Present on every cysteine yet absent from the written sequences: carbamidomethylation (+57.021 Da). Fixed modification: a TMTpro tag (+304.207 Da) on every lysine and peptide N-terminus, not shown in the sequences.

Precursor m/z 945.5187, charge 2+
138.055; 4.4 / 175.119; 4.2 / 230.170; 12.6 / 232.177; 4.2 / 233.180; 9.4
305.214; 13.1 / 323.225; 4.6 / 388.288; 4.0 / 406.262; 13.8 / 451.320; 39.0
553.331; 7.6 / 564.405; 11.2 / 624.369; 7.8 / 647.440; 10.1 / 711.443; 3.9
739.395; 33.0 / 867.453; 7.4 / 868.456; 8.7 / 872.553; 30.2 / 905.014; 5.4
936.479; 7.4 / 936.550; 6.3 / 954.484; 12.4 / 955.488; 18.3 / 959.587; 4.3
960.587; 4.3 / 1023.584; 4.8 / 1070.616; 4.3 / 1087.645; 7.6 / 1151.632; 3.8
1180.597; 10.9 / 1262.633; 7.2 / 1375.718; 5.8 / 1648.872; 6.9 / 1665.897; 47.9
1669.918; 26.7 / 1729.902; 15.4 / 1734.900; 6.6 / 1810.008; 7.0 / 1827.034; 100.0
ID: TFADQSPQM[+15.9949]IK - high
Molecular formula: C71[13C]14H138N16[15N]4O25S
Theoretical neutral mass: 1889.0214 Da
Precursor error: +0.8 ppm
Cleavages seen: 9 of 10
Source protein: SUN domain-containing protein 1 isoform X1 (SUN1, A0A9F2R9I4)
Position in protein: 83-93
Order taken from the database: P7-Q8
Explained peaks: 451.320 y1 | 564.405 y2 | 711.443 y3 | 936.550 y5 | 1023.584 y6 | 1151.632 y7 | 406.262 b1 | 553.331 b2 | 624.369 b3 | 739.395 b4 | 867.453 b5 | 954.484 b6 | 647.440 y3-CH4SO | 872.553 y5-CH4SO | 959.587 y6-CH4SO | 1087.645 y7-CH4SO | 936.479 b6-H2O | 1262.633 b9-CH4SO | 1375.718 b10-CH4SO | 305.214 tag ion | 960.587 y6-CH4SO isotope

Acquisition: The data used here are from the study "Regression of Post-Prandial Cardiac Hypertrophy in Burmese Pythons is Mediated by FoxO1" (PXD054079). Sample organism: Python bivittatus. Sample conditions: material: heart ventricle tissue; mixed: pooled feeding timepoints (TMT multiplex). Protease: trypsin. Instrument | Q Exactive HF-X. These are deconvoluted peaks, so an ion of higher charge, the precursor included, can appear at its 1+ m/z.